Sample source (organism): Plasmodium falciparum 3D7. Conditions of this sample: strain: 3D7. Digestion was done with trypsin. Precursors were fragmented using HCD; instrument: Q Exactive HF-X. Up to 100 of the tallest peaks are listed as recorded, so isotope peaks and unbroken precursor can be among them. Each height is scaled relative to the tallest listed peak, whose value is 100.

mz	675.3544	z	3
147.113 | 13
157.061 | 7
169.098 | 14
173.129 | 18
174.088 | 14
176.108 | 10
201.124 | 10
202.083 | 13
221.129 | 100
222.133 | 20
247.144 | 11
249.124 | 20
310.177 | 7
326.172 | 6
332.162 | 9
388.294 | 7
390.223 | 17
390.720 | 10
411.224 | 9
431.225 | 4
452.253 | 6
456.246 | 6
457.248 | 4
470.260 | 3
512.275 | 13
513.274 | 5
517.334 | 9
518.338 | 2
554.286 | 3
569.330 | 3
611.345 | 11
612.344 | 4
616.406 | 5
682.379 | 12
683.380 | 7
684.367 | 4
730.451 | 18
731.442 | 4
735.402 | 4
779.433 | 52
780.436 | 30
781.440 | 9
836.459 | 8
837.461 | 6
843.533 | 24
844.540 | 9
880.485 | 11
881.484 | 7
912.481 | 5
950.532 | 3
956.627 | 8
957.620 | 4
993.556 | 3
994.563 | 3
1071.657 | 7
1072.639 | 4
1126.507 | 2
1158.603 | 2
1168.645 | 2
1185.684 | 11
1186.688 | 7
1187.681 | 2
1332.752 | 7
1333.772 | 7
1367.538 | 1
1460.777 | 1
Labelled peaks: 147.113 y1+, 388.294 y3+, 517.334 y4+, 616.406 y5+, 730.451 y6+, 843.533 y7+, 956.627 y8+, 1071.657 y9+, 1185.684 y10+, 1332.752 y11+, 202.083 b2+, 1168.645 y10-NH3+, 779.433 y13-NH3++, 174.088 a2+, 456.246 internal NDIL, 518.338 y4+ M+1, 844.540 y7+ M+1, 1186.688 y10+ M+1, 1187.681 y10+ M+2
Candidates:
- NSTFNQFNDILNVELKK	99%
Calculated mass: 2023.0375 Da
Share of listed intensity explained: 32%
Order taken from the database: N1-S2, T3-Q6, L15-K16